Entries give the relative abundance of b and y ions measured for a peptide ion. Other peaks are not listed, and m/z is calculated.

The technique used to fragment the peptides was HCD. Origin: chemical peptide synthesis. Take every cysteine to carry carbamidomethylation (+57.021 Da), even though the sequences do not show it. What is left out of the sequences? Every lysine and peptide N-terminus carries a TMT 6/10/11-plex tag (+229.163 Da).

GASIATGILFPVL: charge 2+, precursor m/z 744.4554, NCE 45
1013.619, 2 "b9"
900.535, 23 "b8"
787.451, 100 "b7"
730.430, 28 "b6"
629.382, 39 "b5"
558.345, 63 "b4"
445.261, 50 "b3"
358.229, 15 "b2"
328.223, 10 "y3"
287.192, 6 "b1"
231.170, 17 "y2"
132.102, 1 "y1"

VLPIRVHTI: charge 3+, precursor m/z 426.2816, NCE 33
835.515, 4 "y7"
738.462, 1 "y6"
652.460, 3 "b4"
625.378, 3 "y5"
573.371, 9 "b8++"
522.848, 100 "b7++"
454.318, 22 "b6++"
442.323, 29 "b2"
418.261, 3 "y7++"
404.784, 41 "b5++"
329.239, 17 "b1"
233.150, 19 "y2"
132.102, 10 "y1"

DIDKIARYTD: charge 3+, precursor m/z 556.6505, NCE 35
738.378, 10 "y6"
662.377, 46 "y9++"
625.294, 10 "y5"
605.835, 10 "y8++"
573.308, 73 "b3"
557.847, 57 "b6++"
554.257, 5 "y4"
548.322, 100 "y7++"
522.329, 63 "b5++"
465.787, 66 "b4++"
458.281, 10 "b2"
398.156, 6 "y3"
345.197, 43 "b1"
235.092, 26 "y2"
134.045, 6 "y1"

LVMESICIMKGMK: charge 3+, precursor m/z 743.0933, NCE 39
1325.751, 9 "y7"
1306.677, 3 "b9"
1175.637, 6 "b8"
1165.720, 4 "y6"
1062.552, 10 "b7"
1052.636, 13 "y5"
943.013, 30 "y12++"
926.502, 5 "b12++"
921.596, 11 "y4"
902.522, 12 "b6"
893.479, 29 "y11++"
860.982, 6 "b11++"
832.471, 16 "b10++"
827.958, 17 "y10++"
789.438, 29 "b5"
763.437, 23 "y9++"
719.921, 12 "y8++"
702.406, 27 "b4"
663.379, 21 "y7++"
583.364, 12 "y6++"
573.363, 25 "b3"
564.338, 56 "y3"
526.822, 21 "y5++"
507.316, 10 "y2"
461.301, 15 "y4++"
442.323, 62 "b2"
376.276, 55 "y1"
343.254, 100 "b1"

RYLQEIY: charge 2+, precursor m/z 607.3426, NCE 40
919.520, 15 "b5"
790.477, 7 "b4"
662.419, 8 "b3"
549.335, 3 "b2"
516.806, 10 "b6++"
460.264, 100 "b5++"
395.742, 34 "b4++"
386.271, 9 "b1"
295.165, 6 "y2"
182.081, 23 "y1"

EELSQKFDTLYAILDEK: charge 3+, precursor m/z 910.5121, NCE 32
1649.915, 1 "b10"
1435.783, 2 "b8"
1409.773, 4 "y10"
1294.746, 23 "y9"
1193.698, 5 "y8"
1186.162, 7 "y16++"
1177.630, 7 "b16++"
1173.688, 1 "b6"
1121.640, 7 "y15++"
1113.109, 34 "b15++"
1080.614, 20 "y7"
1065.098, 7 "y14++"
1055.595, 15 "b14++"
1021.582, 2 "y13++"
999.053, 38 "b13++"
957.553, 5 "y12++"
942.511, 68 "b12++"
917.551, 23 "y6"
906.993, 47 "b11++"
846.513, 21 "y5"
825.461, 45 "b10++"
768.919, 25 "b9++"
733.429, 35 "y4"
718.395, 100 "b8++"
688.371, 3 "b4"
660.882, 10 "b7++"
620.345, 27 "y3"
601.339, 5 "b3"
587.348, 11 "b6++"
505.318, 44 "y2"
488.255, 8 "b2"
376.276, 16 "y1"
359.213, 7 "b1"